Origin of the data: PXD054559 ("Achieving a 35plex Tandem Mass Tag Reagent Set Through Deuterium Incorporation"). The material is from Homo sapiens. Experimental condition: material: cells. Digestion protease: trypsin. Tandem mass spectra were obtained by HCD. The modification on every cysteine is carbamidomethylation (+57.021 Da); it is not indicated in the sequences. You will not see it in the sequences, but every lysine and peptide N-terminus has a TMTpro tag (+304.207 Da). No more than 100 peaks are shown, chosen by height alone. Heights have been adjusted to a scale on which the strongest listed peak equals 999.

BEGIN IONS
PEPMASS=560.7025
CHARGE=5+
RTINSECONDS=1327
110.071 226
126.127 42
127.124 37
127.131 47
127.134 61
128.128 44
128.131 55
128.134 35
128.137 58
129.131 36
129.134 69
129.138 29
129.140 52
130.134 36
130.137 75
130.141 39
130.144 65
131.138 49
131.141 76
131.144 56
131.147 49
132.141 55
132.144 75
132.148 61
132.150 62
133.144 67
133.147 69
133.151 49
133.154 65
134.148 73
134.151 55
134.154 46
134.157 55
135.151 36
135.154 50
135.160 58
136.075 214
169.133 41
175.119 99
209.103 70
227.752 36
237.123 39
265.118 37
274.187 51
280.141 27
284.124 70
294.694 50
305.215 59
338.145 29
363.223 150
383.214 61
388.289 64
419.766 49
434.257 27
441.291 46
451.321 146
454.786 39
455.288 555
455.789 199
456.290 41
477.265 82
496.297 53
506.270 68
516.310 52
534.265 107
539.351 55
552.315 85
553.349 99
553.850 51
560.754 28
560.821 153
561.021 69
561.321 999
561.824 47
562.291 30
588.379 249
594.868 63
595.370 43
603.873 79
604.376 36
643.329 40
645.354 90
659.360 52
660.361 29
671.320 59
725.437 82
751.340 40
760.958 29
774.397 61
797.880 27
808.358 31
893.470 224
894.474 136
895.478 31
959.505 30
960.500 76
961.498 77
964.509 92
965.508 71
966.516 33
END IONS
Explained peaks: y1 = 175.119; y3 = 383.214; y4 = 496.297; y5 = 659.360; y7 = 893.470; y8 = 964.509; b2 = 477.265; b3++ = 455.288; b5++ = 553.349; b6++ = 603.873; b6-H2O++ = 594.868; int. AH = 209.103; int. TY-CO = 237.123; int. TY = 265.118; int. AHA = 280.141; int. EAH = 338.145; imm H = 110.071; imm Y = 136.075; tag ion = 305.215; tag reporter = 126.127; tag reporter = 127.124; tag reporter = 127.131; tag reporter = 127.134; tag reporter = 128.128; tag reporter = 128.131; tag reporter = 128.134; tag reporter = 128.137; tag reporter = 129.131; tag reporter = 129.134; tag reporter = 129.138; tag reporter = 129.140; tag reporter = 130.134; tag reporter = 130.137; tag reporter = 130.141; tag reporter = 130.144; tag reporter = 131.138; tag reporter = 131.141; tag reporter = 131.144; tag reporter = 131.147; tag reporter = 132.141; tag reporter = 132.144; tag reporter = 132.148; tag reporter = 132.150; tag reporter = 133.144; tag reporter = 133.147; tag reporter = 133.151; tag reporter = 133.154; tag reporter = 134.148; tag reporter = 134.151; tag reporter = 134.154; tag reporter = 134.157; tag reporter = 135.151; tag reporter = 135.154; tag reporter = 135.160; b3++ iso1 = 455.789; b3++ iso2 = 456.290; b5++ iso1 = 553.850; b6-H2O++ iso1 = 595.370; b6++ iso1 = 604.376; y5 iso1 = 660.361; y7 iso1 = 894.474; y7 iso2 = 895.478; y8 iso1 = 965.508; y8 iso2 = 966.516
Likeliest peptide: GDKPVTYEEAHAPHYIAHR (confidence 99%)
Elemental formula: C114[13C]14H193N31[15N]4O35 | Calculated mass: 2798.4749 Da | Mass error: +0.4 ppm | Explained intensity: 58% | Backbone bonds with an ion: 10 of 18 | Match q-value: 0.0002 | Taxon: Homo sapiens | Precursor neutral mass: 2798.476 Da | Residues whose order the peaks leave open: G1-D2, P4-V5, Y7-H11, P13-H14, A17-H18